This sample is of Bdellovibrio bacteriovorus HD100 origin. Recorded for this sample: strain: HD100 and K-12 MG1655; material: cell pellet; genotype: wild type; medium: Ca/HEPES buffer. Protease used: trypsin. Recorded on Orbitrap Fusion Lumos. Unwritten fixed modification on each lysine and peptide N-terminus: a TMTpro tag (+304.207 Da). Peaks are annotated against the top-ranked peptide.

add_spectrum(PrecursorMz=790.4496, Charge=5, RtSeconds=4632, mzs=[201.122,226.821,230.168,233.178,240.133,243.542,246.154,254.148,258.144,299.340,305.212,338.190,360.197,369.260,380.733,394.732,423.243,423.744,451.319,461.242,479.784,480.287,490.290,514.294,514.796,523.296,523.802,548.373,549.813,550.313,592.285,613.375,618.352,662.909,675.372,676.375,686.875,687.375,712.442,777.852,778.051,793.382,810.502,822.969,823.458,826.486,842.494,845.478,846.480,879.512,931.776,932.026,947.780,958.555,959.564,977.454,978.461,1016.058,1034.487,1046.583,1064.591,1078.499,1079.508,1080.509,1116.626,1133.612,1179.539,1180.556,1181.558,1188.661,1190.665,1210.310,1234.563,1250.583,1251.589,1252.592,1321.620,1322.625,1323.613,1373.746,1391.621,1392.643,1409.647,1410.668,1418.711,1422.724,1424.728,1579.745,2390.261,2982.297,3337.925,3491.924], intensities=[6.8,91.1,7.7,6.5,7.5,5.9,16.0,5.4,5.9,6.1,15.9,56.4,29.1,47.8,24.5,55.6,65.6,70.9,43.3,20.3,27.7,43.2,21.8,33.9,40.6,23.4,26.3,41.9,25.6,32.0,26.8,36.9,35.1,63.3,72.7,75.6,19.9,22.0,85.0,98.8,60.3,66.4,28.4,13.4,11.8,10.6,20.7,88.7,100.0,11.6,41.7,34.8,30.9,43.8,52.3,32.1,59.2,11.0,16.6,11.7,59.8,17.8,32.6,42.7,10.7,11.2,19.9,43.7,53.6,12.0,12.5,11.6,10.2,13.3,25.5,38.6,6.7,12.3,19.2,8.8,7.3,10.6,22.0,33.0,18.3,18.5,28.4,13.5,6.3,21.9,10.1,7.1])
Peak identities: 305.212 whole tag, 369.260 b1++, 451.319 y1+, 613.375 b5++, 662.909 b6++, 712.442 b7++, 822.969 y8++, 826.486 y4+, 842.494 b9++, 879.512 y9++, 958.555 y11++, 959.564 b11++, 1016.058 y12++, 1064.591 y13++
First choice: KPYEVVVLM(ox)HPDASLEEQKDLFK
Conf.: 0.99
Close rivals: n/a
Error: -2.7 ppm; Share of listed intensity explained: 18%; Protein match: Small ribosomal subunit protein bS6 (rpsF, Q6MRP3); Protein's organism: Bdellovibrio bacteriovorus
Probably mixed in: GQQGIGISAATTWAQMTNAR (3+), giving 246.154 y2+, 360.197 y3+, 461.242 y4+, 490.290 b2+, 592.285 y5+, 618.352 b3+, 675.372 b4+, 845.478 b6+, 977.454 y8+, 1116.626 b9+, 1250.583 y11+, 1321.620 y12+